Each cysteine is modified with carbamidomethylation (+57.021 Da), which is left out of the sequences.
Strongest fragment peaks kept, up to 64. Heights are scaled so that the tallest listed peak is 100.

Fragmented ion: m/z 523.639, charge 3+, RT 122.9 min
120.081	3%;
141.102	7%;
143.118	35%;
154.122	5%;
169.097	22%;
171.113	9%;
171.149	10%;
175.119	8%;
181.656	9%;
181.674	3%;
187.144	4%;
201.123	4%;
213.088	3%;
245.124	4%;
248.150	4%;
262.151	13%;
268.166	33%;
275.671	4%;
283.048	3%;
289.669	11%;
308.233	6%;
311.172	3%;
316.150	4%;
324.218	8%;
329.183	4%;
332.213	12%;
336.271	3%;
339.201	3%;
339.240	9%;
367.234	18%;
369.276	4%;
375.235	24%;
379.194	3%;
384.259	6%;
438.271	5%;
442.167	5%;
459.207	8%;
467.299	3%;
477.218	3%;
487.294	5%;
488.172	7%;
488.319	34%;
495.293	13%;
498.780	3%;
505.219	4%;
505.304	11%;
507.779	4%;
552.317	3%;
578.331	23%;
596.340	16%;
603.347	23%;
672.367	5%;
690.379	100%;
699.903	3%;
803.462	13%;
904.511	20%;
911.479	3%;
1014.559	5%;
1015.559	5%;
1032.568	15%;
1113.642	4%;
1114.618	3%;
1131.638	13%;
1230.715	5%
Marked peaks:
175.119 → y1+
262.151 → y2+
375.235 → y3+
488.319 → y4+
603.347 → y5+
690.379 → y6+
803.462 → y7+
904.511 → y8+
1032.568 → y9+
1131.638 → y10+
1230.715 → y11+
699.903 → y13++
171.113 → b2+
268.166 → b3+
339.201 → b4+
438.271 → b5+
245.124 → y2-NH3+
672.367 → y6-H2O+
1014.559 → y9-H2O+
507.779 → y9-H2O++
1114.618 → y10-NH3+
143.118 → a2+
141.102 → internal PA-CO
169.097 → internal PA
201.123 → internal LS
311.172 → internal VQT-H2O
316.150 → internal LSD
329.183 → internal VQT
367.234 → internal VPAV
495.293 → internal PAVVQ
596.340 → internal PAVVQT
1015.559 → y9-H2O+ 13C
Potential peptides: {"AVPAVVQTLSDLLSR": "99%"}
Molecular formula: C69H121N19O22 | Theoretical neutral mass: 1567.8934 Da | Share of listed intensity explained: 71% | Cleavages seen: 13 of 14 | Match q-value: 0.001

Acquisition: Derived from Mycobacterium tuberculosis H37Rv. The proteins were cleaved with trypsin. Acquisition was done on Orbitrap Eclipse.